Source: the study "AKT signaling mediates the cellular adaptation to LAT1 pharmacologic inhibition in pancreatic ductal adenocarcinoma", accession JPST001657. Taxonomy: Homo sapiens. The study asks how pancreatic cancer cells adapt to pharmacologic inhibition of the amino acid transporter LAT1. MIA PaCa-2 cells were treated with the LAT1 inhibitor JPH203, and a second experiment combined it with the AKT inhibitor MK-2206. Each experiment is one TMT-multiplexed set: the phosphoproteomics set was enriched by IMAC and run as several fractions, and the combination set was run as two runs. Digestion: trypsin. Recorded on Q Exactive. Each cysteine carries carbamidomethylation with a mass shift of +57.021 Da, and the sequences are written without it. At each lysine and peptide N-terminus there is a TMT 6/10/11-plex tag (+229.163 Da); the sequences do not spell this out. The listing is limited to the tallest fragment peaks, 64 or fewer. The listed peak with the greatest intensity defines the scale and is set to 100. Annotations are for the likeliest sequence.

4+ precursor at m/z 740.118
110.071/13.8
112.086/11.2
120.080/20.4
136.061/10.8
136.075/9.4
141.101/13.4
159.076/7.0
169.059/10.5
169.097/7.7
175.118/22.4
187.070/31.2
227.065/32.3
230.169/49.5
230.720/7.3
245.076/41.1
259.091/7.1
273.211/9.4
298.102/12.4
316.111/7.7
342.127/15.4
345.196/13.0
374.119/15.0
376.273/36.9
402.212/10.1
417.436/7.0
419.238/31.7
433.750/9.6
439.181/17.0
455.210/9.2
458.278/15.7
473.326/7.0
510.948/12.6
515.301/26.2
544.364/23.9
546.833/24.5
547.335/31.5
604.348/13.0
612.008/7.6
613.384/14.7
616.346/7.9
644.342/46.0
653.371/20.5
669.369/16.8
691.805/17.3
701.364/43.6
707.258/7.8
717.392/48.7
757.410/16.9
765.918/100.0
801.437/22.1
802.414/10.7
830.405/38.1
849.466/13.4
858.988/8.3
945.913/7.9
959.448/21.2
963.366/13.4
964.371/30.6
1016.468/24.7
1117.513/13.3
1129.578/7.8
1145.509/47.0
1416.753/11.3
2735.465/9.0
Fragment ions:
175.118	y1+
345.196	b1+
458.278	b2+
515.301	b3+
644.342	b4+
701.364	b5+
830.405	b6+
959.448	b7+
1016.468	b8+
1145.509	b9+
653.371	y6-H3PO4+
433.750	y8-H3PO4++
546.833	y10-H3PO4++
604.348	y11-H3PO4++
717.392	y13-H3PO4++
765.918	y14-H3PO4++
801.437	y15-H3PO4++
616.346	a4+
802.414	a6+
1117.513	a9+
141.101	AP-CO internal
159.076	GE-CO internal
169.059	GE-H2O internal
169.097	AP internal
187.070	GE internal
227.065	ED-H2O internal
245.076	ED internal
259.091	EE internal
298.102	EGE-H2O internal
316.111	EGE internal
342.127	PED internal
439.181	PPED internal
455.210	PEDL internal
112.086	imm R-NH3
230.169	tag ion
547.335	y10-H3PO4++ 13C
Likeliest peptide: DLGEGEEGELAPPEDLLGRPQALS(+79.97)R (99%)
PTMs: phosphorylation on S24 | Elemental formula: C120[13C]4H203N33[15N]O47P | Explained intensity: 69% | Protein match: Reticulophagy regulator 2 (RETREG2, Q8NC44) | Location: 356-380 | Measured neutral mass: 2956.443 Da | Order not shown by the fragments: L10-S24